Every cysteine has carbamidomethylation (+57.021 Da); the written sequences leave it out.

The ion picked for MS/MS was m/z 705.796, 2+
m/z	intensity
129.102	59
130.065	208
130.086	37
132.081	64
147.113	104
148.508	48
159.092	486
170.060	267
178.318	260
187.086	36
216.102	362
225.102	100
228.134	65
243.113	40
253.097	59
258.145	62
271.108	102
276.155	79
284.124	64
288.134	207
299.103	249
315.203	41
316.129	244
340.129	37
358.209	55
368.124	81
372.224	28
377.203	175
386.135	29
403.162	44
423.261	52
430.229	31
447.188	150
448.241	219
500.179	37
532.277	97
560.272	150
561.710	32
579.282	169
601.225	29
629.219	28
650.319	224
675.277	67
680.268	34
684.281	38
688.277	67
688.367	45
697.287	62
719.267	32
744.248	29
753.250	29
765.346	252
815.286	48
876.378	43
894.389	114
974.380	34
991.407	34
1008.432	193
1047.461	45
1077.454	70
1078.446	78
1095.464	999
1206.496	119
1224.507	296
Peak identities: y10 = 1095.464 | Imm-W = 159.092 | y11 = 1224.507 | y7 = 765.346 | b2 = 316.129 | y6 = 650.319 | y4 = 448.241 | a2 = 288.134 | y9 = 1008.432 | y3 = 377.203 | y5 = 579.282 | y11-H2O = 1206.496 | y8 = 894.389 | y1 = 147.113 | y2 = 276.155 | y10-NH3 = 1078.446 | y10-H2O = 1077.454 | y2-H2O = 258.145 | precursor-NH3++ = 697.287 | y1-H2O = 129.102 | b7-NH3 = 815.286 | b3 = 403.162 | y8-H2O = 876.378 | b4-NH3 = 500.179 | y1-NH3 = 130.086 | y9-NH3 = 991.407 | y4-H2O = 430.229 | b6-NH3 = 744.248 | b5-NH3 = 629.219
Likeliest peptide: WESNEDAMATEK (very strong, 99%)
Modified residues: none
Elemental formula: C58H87N15O24S
Intensity explained: 59%
Bonds covered: 11 of 11
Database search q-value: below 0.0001
Neutral mass: 1409.577 Da
Residues whose order the peaks leave open: none

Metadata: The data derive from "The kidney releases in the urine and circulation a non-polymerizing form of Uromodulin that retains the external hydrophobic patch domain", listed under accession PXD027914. Sample conditions: organism: Homo sapiens; method: Orbitrap Fusion Lumos, trypsin digest, EThcD. Digestion protease: trypsin. Fragmentation method: HCD.